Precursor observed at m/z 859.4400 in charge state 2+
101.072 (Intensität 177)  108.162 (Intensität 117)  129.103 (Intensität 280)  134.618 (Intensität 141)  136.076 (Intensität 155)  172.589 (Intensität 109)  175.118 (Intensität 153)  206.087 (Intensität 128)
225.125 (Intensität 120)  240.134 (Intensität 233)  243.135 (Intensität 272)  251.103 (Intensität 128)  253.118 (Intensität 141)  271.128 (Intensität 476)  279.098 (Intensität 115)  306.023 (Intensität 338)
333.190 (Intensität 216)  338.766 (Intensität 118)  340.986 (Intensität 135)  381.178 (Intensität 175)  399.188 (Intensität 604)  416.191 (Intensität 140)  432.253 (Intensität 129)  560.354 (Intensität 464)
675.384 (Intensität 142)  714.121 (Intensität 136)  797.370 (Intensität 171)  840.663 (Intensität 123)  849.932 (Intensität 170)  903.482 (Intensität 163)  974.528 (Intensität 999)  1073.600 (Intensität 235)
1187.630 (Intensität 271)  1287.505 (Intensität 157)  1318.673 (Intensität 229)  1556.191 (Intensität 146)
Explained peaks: y1 +R 175.118; y3 +TG 333.190; y4 +V 432.253; y5 +K 560.354; y6 +D 675.384; y8 +EV 903.482; y9 +A 974.528; y10 +V 1073.600; y11 +N 1187.630; y12 +M 1318.673; immonium Q 101.072
Match: ASIQMNVAEVDKVTGR
Confidence: 90%
Modified residues: none
Elemental formula: C71H124N22O25S
Precursor mass error: -10.1 ppm
Explained intensity: 40%
Backbone bonds with an ion: 10 of 15
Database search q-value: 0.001
Protein match: Small ribosomal subunit protein eS21 (RPS21, P63220)
Observed mass: 1716.865 Da
Stretches of unproven order: A1-Q4, E9-V10, T14-G15

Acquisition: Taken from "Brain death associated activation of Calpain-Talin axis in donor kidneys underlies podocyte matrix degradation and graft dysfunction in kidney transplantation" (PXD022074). In terms of species, the sample is from Homo sapiens. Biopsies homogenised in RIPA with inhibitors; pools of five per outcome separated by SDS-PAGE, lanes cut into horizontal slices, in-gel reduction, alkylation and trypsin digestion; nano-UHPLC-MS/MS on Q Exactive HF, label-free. Recorded for this sample: run type: fraction series; material: kidney cortex biopsy, pooled; fraction: gel slice 24. Proteolysis: trypsin. Acquired on Q Exactive HF.